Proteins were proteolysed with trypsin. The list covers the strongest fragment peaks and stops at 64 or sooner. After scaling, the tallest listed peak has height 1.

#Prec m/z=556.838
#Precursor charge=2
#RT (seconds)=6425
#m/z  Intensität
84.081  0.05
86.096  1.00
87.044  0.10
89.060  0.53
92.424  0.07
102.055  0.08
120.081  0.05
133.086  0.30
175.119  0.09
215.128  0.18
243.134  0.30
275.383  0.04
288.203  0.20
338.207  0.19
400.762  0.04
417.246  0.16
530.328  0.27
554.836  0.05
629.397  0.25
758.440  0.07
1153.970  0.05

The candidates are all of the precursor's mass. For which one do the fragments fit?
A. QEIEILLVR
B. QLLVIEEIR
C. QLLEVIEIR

Candidate C: QLLEVIEIR.

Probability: 99%
Marked peaks: 175.119 = y1; 288.203 = y2; 417.246 = y3; 530.328 = y4; 629.397 = y5; 758.440 = y6; 338.207 = b3-NH3; 243.134 = internal LE; 86.096 = immonium L/I; 102.055 = immonium E